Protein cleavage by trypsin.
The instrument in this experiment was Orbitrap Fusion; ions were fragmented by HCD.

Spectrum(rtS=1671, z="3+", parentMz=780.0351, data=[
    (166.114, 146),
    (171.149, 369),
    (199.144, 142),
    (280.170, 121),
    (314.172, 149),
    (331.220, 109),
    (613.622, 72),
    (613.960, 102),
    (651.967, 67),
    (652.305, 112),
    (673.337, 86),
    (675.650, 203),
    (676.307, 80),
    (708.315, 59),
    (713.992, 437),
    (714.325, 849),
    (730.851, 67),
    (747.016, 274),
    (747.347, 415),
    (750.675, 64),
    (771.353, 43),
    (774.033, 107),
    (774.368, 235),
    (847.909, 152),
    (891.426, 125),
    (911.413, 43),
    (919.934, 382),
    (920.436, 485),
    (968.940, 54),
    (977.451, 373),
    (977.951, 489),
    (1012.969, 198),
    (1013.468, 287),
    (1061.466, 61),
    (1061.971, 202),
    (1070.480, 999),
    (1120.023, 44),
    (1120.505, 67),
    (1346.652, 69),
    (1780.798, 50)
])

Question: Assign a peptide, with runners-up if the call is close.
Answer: VVDADGSHPDLTQEEADLDRR (confidence 99%)

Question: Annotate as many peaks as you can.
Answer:
* 331.220 = y2
* 166.114 = y2^2
* 280.170 = y4^2
* 673.337 = y11^2
* 730.851 = y12^2
* 847.909 = y14^2
* 891.426 = y15^2
* 919.934 = y16^2
* 977.451 = y17^2
* 1012.969 = y18^2
* 675.650 = y18^3
* 1070.480 = y19^2
* 713.992 = y19^3
* 1120.023 = y20^2
* 747.016 = y20^3
* 199.144 = b2
* 314.172 = b3
* 911.413 = y16-NH3^2
* 968.940 = y17-NH3^2
* 1061.466 = y19-H2O^2
* 1061.971 = y19-NH3^2
* 171.149 = a2
* 774.033 = parent-H2O^3
* 774.368 = parent-NH3^3
* 714.325 = y19^3 iso1
* 747.347 = y20^3 iso1
* 920.436 = y16^2 iso1
* 977.951 = y17^2 iso1
* 1013.468 = y18^2 iso1